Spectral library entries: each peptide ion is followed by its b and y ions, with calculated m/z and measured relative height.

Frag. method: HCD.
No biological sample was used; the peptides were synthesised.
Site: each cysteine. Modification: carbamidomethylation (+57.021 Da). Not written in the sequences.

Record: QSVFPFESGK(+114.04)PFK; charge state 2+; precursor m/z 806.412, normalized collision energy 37
<peaks>
391.234 100 (y3),
1150.589 99 (y9),
315.166 74 (b3),
216.098 58 (b2),
777.425 51 (y6),
1053.536 36 (y8),
906.468 34 (y7),
147.113 22 (y1),
294.181 20 (y2),
633.372 20 (y4),
1297.658 20 (y10),
575.798 19 (y9++),
690.393 15 (y5)
</peaks>

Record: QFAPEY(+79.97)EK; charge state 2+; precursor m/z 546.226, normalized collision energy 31
<peaks>
745.280 100 (y5),
373.144 91 (y5++),
816.318 41 (y6),
519.185 19 (y3),
648.228 14 (y4),
347.171 11 (b3),
147.113 9 (y1),
276.134 9 (b2),
408.662 7 (y6++),
963.386 4 (y7)
</peaks>

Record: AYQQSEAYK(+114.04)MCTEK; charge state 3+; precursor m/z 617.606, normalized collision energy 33
<peaks>
668.274 100 (y5),
537.234 70 (y4),
910.412 61 (y6),
1073.475 37 (y7),
1144.513 31 (y8),
235.108 25 (b2),
377.203 23 (y3),
1360.587 21 (y10),
147.113 18 (y1),
455.710 14 (y6++),
572.760 10 (y8++),
276.155 9 (y2),
363.166 8 (b3),
680.797 8 (y10++),
707.299 7 (b6),
1273.555 6 (y9),
578.257 3 (b5),
744.827 3 (y11++),
1488.646 3 (y11),
491.225 2 (b4),
637.281 2 (y9++),
890.387 2 (y13++)
</peaks>

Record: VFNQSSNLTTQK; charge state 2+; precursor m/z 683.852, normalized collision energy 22
<peaks>
560.783 100 (y10++),
878.458 85 (y8),
1120.559 69 (y10),
247.144 44 (b2),
634.318 41 (y11++),
791.426 39 (y7),
477.267 33 (y4),
1006.516 32 (y9),
376.219 27 (y3),
489.246 25 (b4),
361.187 22 (b3),
576.278 13 (b5),
704.394 13 (y6),
890.437 12 (b8),
147.113 11 (y1),
275.171 9 (y2),
590.351 9 (y5),
991.484 7 (b9),
503.762 3 (y9++),
777.353 3 (b7),
1220.591 3 (b11),
1267.628 3 (y11),
663.310 2 (b6),
1092.532 1 (b10)
</peaks>

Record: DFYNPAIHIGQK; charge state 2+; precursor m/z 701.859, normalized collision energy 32
<peaks>
863.510 100 (y8),
263.103 45 (b2),
582.336 29 (y5),
432.259 28 (y8++),
977.553 24 (y9),
445.277 14 (y4),
332.193 13 (y3),
695.420 13 (y6),
426.166 12 (b3),
766.457 10 (y7),
1140.616 10 (y10),
489.280 7 (y9++),
147.113 4 (y1),
540.209 3 (b4),
958.442 3 (b8),
570.812 2 (y10++),
821.383 2 (b7),
1071.526 2 (b9),
708.299 1 (b6)
</peaks>

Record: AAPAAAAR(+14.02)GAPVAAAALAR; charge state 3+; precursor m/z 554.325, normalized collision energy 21
<peaks>
759.947 100 (y17++),
420.259 50 (y9++),
411.733 33 (b10++),
675.902 33 (y15++),
822.458 33 (b10),
839.510 33 (y9),
545.312 25 (b13++),
640.383 25 (y14++),
643.389 25 (y7),
143.081 17 (b2),
501.314 17 (y5),
509.793 17 (b12++),
572.352 17 (y6),
580.830 17 (b14++),
711.420 17 (y16++),
430.277 8 (y4),
460.259 8 (b11++)
</peaks>

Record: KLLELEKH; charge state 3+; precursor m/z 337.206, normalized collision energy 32
<peaks>
156.077 100 (y1),
284.172 16 (y2),
655.341 11 (y5),
413.214 10 (y3),
355.270 8 (b3),
526.298 7 (y4),
768.425 6 (y6),
242.186 3 (b2)
</peaks>

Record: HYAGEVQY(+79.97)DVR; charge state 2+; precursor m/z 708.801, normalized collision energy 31
<peaks>
1116.472 100 (y9),
301.130 69 (b2),
274.187 50 (y2),
1279.535 35 (y10),
1045.435 34 (y8),
1143.414 19 (b9),
175.119 16 (y1),
859.371 16 (y6),
372.167 7 (b3),
558.231 7 (b5),
657.299 7 (b6),
760.303 7 (y5),
632.244 3 (y4),
640.271 2 (y10++),
785.358 2 (b7),
988.414 2 (y7)
</peaks>

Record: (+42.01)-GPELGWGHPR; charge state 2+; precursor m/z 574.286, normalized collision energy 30
<peaks>
709.353 100 (y6),
326.135 76 (b3),
524.770 43 (y9++),
272.172 41 (y2),
466.252 31 (y4),
822.437 27 (y7),
652.331 23 (y5),
496.240 21 (b5),
197.092 20 (b2),
175.119 18 (y1),
439.219 18 (b4),
411.722 13 (y7++),
876.400 10 (b8),
409.231 8 (y3),
355.180 5 (y6++),
951.480 5 (y8),
739.341 4 (b7)
</peaks>

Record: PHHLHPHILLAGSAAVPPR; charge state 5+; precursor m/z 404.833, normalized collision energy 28
<peaks>
369.224 100 (y3),
697.399 35 (y7),
541.804 34 (b9++),
175.119 31 (y1),
598.346 27 (b10++),
485.262 24 (b4),
428.720 19 (b7++),
662.375 19 (b12++),
272.172 18 (y2),
185.116 16 (y3++),
235.119 16 (b2),
633.865 16 (b11++),
705.891 11 (b13++),
468.293 10 (y4),
622.321 10 (b5),
741.410 7 (b14++),
754.421 5 (y8),
372.178 3 (b3),
539.330 3 (y5),
856.432 3 (b7),
399.233 2 (b10+++),
234.650 1 (y4++)
</peaks>

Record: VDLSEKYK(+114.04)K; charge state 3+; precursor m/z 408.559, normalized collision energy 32
<peaks>
896.484 100 (y6),
448.745 82 (y6++),
562.801 73 (y8++),
552.314 72 (y3),
680.409 60 (y4),
505.287 55 (y7++),
389.251 46 (y2),
809.452 38 (y5),
215.103 30 (b2),
147.113 24 (y1),
340.708 14 (y4++),
405.229 8 (y5++)
</peaks>

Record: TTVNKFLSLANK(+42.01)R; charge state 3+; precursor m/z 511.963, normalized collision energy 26
<peaks>
530.305 100 (y4),
666.393 100 (y11++),
730.421 57 (y6),
459.267 44 (y3),
203.103 34 (b2),
643.389 33 (y5),
616.859 32 (y10++),
891.493 26 (b8),
691.377 21 (b6),
716.917 21 (y12++),
559.838 14 (y9++),
843.505 14 (y7),
990.573 14 (y8),
322.198 13 (y5++),
804.461 9 (b7),
265.656 4 (y4++),
345.224 4 (y2),
502.792 4 (b9++),
365.714 3 (y6++),
175.119 2 (y1),
544.309 2 (b5)
</peaks>